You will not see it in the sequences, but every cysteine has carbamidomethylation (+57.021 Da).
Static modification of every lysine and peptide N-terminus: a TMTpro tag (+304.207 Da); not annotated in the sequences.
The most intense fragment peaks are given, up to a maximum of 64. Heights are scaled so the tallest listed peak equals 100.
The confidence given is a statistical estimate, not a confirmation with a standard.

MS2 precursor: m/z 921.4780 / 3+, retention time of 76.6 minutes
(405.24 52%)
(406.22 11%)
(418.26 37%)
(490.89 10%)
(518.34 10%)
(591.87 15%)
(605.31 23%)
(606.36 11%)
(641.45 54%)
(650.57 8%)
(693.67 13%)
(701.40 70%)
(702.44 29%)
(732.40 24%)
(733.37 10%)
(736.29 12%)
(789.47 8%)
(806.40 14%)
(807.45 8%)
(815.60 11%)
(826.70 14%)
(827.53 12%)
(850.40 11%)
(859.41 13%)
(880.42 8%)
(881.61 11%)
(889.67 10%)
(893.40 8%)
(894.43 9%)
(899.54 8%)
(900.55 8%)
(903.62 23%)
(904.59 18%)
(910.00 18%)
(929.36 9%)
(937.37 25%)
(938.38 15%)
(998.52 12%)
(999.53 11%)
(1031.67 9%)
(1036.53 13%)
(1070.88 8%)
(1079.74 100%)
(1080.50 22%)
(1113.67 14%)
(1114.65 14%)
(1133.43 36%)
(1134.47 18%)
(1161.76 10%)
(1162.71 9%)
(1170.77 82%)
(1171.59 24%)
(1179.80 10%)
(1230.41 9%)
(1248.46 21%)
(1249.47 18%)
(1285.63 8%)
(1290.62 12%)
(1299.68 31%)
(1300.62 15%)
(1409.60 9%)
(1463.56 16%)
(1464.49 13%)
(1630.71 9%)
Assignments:
y3 405.24
y4 518.34
y5 605.31
y6 736.29
y7 850.40
y8 937.37
y9 1036.53
y10 1133.43
y11 1248.46
y13 1463.56
y13²⁺ 732.40
y19²⁺ 1031.67
b1 418.26
b4 701.40
b6 899.54
b7 998.52
b8 1113.67
b10 1299.68
b13²⁺ 815.60
b18²⁺ 1079.74
b20²⁺ 1179.80
b21²⁺ 1230.41
b13-H2O²⁺ 806.40
b20-H2O²⁺ 1170.77
b22-H2O²⁺ 1285.63
y3 M+1 406.22
y5 M+1 606.36
b4 M+1 702.44
y8 M+1 938.38
y10 M+1 1134.47
y11 M+1 1249.47
b10 M+1 1300.62
y13 M+1 1464.49
Proposed sequence: LPSVPTVDSVSQDPVSNMSITER
ID confidence: 99%
Formula: C111[13C]7H197N29[15N]2O42S
Theoretical neutral mass: 2761.4129 Da
Precursor mass error: -0.3 ppm
Share of listed intensity explained: 66%
From protein: Lipopolysaccharide-responsive and beige-like anchor protein (LRBA, P50851)
Organism: Homo sapiens
Residues whose order the peaks leave open: P2-V4, P5-T6, S9-V10, S11-Q12, E22-R23

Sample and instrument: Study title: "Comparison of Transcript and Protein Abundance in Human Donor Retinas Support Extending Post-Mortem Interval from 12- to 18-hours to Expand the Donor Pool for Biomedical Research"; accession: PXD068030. The sample was taken from Homo sapiens. Recorded for this sample: material: retina (macular punch inferior to fovea); mixed in multiplex: post-mortem interval 12 h and 18 h, 7 donors; fraction: high pH fraction 25% acetonitrile. Proteolysis: trypsin. Instrument: Orbitrap Eclipse; fragmentation: CID. Fragment tolerance: 0.5 m/z.